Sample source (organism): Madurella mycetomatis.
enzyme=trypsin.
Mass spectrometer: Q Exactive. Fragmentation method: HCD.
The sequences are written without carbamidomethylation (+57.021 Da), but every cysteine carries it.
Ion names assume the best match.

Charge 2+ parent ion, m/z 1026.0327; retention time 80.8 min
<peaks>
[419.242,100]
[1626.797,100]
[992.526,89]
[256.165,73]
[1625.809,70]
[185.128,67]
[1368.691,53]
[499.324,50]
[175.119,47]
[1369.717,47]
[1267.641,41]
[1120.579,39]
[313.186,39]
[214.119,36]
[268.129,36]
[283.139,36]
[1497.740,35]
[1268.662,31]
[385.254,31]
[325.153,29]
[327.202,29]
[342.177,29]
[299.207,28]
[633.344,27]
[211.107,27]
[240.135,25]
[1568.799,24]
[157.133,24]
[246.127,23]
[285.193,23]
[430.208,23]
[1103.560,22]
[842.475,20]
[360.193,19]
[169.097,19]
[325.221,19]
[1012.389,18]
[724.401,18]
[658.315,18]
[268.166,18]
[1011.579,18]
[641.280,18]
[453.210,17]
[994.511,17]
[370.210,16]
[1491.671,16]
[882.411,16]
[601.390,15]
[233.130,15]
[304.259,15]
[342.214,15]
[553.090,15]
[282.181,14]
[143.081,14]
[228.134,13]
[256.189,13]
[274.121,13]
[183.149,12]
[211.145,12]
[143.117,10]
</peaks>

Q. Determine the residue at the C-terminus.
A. Arginine (R)

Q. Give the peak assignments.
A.
143.081 → AA internal
157.133 → a2
175.119 → y1
185.128 → b2
214.119 → AAA internal
228.134 → AVG internal
256.165 → b3
299.207 → a4
313.186 → AAAV internal
327.202 → b4
360.193 → PYV internal
419.242 → y3
633.344 → y5
992.526 → y8
1103.560 → y9-NH3
1120.579 → y9
1267.641 → y10
1368.691 → y11
1497.740 → y12
1625.809 → y14

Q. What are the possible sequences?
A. {"IAAAVGAETFQPYVVDLMR": "confident, 99%"}

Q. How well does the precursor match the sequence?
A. Expected m/z 1026.0352; deviation -2.4 ppm.